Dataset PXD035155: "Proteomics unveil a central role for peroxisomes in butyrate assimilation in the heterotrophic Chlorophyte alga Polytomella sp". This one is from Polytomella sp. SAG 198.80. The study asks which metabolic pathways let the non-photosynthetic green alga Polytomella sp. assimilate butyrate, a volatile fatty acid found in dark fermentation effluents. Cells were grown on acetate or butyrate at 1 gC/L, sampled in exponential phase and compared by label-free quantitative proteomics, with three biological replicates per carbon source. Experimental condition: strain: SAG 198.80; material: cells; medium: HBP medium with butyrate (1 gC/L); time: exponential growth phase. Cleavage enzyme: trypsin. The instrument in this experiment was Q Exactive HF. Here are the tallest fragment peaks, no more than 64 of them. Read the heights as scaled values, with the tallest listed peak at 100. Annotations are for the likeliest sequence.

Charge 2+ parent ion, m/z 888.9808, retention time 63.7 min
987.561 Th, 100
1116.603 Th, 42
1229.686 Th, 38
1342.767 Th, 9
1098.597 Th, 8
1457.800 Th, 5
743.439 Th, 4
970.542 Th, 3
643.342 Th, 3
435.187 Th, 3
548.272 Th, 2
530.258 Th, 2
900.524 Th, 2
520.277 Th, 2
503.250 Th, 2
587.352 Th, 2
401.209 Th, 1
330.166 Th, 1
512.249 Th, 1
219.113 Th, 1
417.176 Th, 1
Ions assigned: 219.11 (b2) | 330.17 (internal-TDL) | 417.18 (b4-H2O) | 435.19 (b4) | 520.28 (a5) | 530.26 (b5-H2O) | 548.27 (b5) | 587.35 (y5) | 643.34 (b6-H2O) | 743.44 (y7) | 970.54 (y9-NH3) | 987.56 (y9) | 1098.60 (y10-H2O) | 1116.60 (y10) | 1229.69 (y11) | 1342.77 (y12) | 1457.80 (y13)
ID: AFTDLLEPFGVLEVAR 0.99
Mods: none
Formula: C83H129N19O24
Calculated monoisotopic mass: 1775.9458 Da
Precursor error: +0.7 ppm
Matched intensity: 97%
Protein: Acetolactate synthase small subunit (A6XGU4)
Neutral mass: 1775.947 Da
Order not shown by the fragments: A1-F2, P8-F9, G10-V11, L12-R16